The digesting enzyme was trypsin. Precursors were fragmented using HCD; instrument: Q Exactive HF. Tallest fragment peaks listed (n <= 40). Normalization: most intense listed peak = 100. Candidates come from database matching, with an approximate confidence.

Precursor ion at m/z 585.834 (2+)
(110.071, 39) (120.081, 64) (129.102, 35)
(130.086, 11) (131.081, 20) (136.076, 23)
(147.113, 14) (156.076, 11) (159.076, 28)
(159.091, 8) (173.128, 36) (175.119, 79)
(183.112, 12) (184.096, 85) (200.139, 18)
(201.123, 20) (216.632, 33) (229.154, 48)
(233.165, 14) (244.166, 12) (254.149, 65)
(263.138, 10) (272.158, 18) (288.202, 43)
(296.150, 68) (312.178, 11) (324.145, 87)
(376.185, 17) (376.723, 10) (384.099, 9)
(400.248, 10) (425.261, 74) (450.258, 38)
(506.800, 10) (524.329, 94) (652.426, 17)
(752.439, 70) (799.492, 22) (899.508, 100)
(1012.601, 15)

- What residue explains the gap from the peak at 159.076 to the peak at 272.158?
  A gap of 113.082 fits leucine or isoleucine (L/I), residue mass 113.084.

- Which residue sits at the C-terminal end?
  R = arginine.

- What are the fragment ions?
  y1 175.119
y2 288.202
y3 425.261
y4 524.329
y5 752.439
y5^2+ 376.723
y6 899.508
y6^2+ 450.258
y7 1012.601
y7^2+ 506.800
b2 159.076
b3 272.158
b3-18 254.149
a2 131.081
a3 244.166
SI-28 internal 173.128
SI-18 internal 183.112
SI internal 201.123
FK(+100.02) internal 376.185
immonium H 110.071
immonium F 120.081

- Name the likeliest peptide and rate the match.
  ASIFK(+100.02)VHLR (confidence 90%)

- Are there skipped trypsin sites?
  Missed sites: 0.

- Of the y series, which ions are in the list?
  y1, y2, y3, y4, y5, y6 and y7.